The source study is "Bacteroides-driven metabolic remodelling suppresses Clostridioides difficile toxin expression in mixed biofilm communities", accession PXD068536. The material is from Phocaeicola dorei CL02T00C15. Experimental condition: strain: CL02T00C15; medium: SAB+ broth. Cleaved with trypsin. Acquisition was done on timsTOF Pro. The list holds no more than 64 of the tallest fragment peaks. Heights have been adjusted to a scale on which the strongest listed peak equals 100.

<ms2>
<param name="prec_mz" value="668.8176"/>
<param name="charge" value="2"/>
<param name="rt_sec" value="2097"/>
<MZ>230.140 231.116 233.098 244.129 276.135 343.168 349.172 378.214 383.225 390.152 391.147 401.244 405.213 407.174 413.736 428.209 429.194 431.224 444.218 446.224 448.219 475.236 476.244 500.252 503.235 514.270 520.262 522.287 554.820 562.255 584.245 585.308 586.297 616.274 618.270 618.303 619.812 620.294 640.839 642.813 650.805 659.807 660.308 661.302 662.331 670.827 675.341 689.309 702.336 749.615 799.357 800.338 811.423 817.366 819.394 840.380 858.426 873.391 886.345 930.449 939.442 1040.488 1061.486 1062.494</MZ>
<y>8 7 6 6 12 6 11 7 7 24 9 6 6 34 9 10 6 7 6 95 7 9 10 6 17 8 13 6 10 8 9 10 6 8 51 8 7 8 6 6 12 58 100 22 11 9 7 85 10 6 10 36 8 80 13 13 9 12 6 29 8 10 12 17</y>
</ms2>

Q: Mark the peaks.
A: 349.172: y3, 446.224: y4, 618.270: y6, 689.309: y7, 817.366: y8, 930.449: y9, 1061.486: y10, 276.135: b2, 407.174: b3, 520.262: b4, 428.209: y4-H2O, 429.194: y4-NH3, 799.357: y8-H2O, 800.338: y8-NH3, 390.152: b3-NH3, 503.235: b4-NH3, 702.336: b6-NH3, 873.391: b8-H2O, 659.807: precursor-H2O(2+), 660.308: precursor-NH3(2+)

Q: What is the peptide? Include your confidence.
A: QFMIQAGDPDSK
P(correct): 99%

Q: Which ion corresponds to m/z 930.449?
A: The ion y9 accounts for m/z 930.449: the last 9 residues (IQAGDPDSK), charge 1+.

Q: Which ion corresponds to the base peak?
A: That peak, m/z 660.308, is precursor-NH3(2+): the whole peptide after loss of ammonia.

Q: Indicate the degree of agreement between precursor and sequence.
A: Calc. m/z 668.8137, error +5.8 ppm.

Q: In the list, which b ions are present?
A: b2, b3 and b4.